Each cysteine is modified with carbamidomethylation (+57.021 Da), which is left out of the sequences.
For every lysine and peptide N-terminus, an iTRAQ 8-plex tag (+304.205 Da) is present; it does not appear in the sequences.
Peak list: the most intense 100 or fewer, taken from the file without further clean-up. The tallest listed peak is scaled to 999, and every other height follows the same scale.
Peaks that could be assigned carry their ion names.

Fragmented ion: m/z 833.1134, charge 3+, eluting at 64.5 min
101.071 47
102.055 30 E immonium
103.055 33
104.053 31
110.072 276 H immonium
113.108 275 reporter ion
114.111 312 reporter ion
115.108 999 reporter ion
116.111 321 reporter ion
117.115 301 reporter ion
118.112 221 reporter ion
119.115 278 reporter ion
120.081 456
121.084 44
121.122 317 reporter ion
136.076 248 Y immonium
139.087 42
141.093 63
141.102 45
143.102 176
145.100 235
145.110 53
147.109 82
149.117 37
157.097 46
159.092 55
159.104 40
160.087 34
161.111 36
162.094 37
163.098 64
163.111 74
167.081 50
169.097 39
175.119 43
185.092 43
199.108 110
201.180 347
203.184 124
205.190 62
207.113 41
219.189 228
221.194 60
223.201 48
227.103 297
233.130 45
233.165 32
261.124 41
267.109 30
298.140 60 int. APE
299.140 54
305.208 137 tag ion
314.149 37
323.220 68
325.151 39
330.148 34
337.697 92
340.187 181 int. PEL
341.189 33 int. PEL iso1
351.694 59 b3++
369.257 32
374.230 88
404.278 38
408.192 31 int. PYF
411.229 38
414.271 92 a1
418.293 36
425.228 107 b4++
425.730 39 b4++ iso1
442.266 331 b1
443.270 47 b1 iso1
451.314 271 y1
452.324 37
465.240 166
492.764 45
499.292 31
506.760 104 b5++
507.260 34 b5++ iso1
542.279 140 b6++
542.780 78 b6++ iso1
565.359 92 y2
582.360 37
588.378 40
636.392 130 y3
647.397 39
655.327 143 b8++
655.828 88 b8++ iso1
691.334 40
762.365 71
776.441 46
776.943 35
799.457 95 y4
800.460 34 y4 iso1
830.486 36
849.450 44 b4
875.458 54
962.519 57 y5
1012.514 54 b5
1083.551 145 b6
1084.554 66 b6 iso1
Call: HPYFYAPELLYYANK
Probability correct: 99%
Explained intensity: 58%
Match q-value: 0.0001
Protein: Albumin (ALB, P02769)
Protein's organism: Bos taurus

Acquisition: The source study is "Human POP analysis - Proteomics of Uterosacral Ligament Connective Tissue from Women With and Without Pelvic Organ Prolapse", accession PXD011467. Organism: Homo sapiens. Recorded for this sample: material: uterosacral ligament connective tissue. Protease for the digest: trypsin. The instrument used was Q Exactive.